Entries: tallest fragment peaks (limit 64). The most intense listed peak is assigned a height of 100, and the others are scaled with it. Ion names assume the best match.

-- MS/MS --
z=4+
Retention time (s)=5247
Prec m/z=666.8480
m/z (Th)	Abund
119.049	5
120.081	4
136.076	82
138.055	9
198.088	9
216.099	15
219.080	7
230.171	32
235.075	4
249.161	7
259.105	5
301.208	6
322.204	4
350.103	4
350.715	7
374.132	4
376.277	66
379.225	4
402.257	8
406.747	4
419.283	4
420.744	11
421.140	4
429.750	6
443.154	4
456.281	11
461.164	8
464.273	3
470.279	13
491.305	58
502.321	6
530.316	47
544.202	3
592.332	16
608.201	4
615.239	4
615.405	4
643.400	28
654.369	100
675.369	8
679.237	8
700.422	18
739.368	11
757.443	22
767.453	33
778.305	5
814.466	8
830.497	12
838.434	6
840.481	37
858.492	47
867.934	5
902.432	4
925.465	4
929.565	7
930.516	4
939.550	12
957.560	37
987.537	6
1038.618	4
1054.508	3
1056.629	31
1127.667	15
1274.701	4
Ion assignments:
m/z 376.277: y1 +K[TMT6plex]
m/z 491.305: y2 +D
m/z 654.369: y3 +Y
m/z 767.453: y4 +I
m/z 930.516: y5 +Y
m/z 987.537: y6 +G
m/z 301.208: b1 +[TMT6plex]-A
m/z 402.257: b2 +T
m/z 530.316: b3 +Q
m/z 643.400: b4 +L
m/z 700.422: b5 +G
m/z 757.443: b6 +G
m/z 858.492: b7 +T
m/z 957.560: b8 +V
m/z 1056.629: b9 +V
m/z 1127.667: b10 +A
m/z 1274.701: b11 +M[Oxidation]
m/z 840.481: b7-H2O
m/z 939.550: b8-H2O
m/z 1038.618: b9-H2O
m/z 502.321: a3
m/z 615.405: a4
m/z 830.497: a7
m/z 929.565: a8
m/z 198.088: int. GGT-H2O
m/z 216.099: int. GGT
m/z 219.080: int. AM[Oxidation]
m/z 235.075: int. M[Oxidation]S
m/z 259.105: int. SNG
m/z 350.103: int. M[Oxidation]SD
m/z 374.132: int. DSNG
m/z 421.140: int. AM[Oxidation]SD
m/z 136.076: imm. Y
m/z 230.171: whole tag
First choice: [TMT6plex]-ATQLGGTVVAM[Oxidation]SDSNGYIYDK[TMT6plex]
ID confidence: firm, 99%
Modifications: a TMT 6/10/11-plex tag on the N-terminus, oxidation on M11 and a TMT 6/10/11-plex tag on K21
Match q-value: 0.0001
Protein's organism: Desulfitobacterium hafniense
Stretches of unproven order: S12-N15

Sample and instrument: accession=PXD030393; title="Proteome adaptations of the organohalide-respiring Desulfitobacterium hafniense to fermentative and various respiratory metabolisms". Sample source (organism): Desulfitobacterium hafniense DCB-2. Recorded for this sample: strain: DCB-2; material: cells; extract: OFF-Gel peptide fraction; fraction: 01. Protease used: trypsin. Which instrument and fragmentation? Orbitrap Fusion Lumos and HCD.